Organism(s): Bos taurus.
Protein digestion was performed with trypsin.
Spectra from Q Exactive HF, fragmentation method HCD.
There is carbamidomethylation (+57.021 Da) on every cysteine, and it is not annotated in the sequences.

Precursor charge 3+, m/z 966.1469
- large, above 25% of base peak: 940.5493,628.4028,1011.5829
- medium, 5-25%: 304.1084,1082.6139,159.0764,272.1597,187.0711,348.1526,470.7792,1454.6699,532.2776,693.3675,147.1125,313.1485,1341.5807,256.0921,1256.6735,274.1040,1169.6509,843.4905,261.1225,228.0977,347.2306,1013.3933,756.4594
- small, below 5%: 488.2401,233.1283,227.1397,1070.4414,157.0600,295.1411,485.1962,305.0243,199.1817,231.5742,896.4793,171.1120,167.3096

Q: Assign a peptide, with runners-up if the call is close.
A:
  SALPYSSFSSEQGLGESSAAPSQPLATVK - 0.99

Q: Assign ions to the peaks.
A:
147.11 y1
159.08 b2
171.11 int. GL
187.07 int. GE
233.13 int. PY-CO
256.09 int. GES-H2O
261.12 int. PY
272.16 b3
274.10 int. GES
295.14 int. PSQ-H2O
313.15 int. PSQ
347.23 y3
348.15 int. PYS
470.78 y9++
532.28 b5
628.40 y6
693.37 y14++
756.46 y7
843.49 y8
940.55 y9
1011.58 y10
1082.61 y11
1169.65 y12
1256.67 y13
1341.58 b13
1454.67 b14

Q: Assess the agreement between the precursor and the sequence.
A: Error in ppm: +1.8 (calculated m/z 966.1452).

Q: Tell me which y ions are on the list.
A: y1, y3, y6, y7, y8, y9, y10, y11, y12, y13 and y14.

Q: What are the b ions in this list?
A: b2, b3, b5, b13 and b14.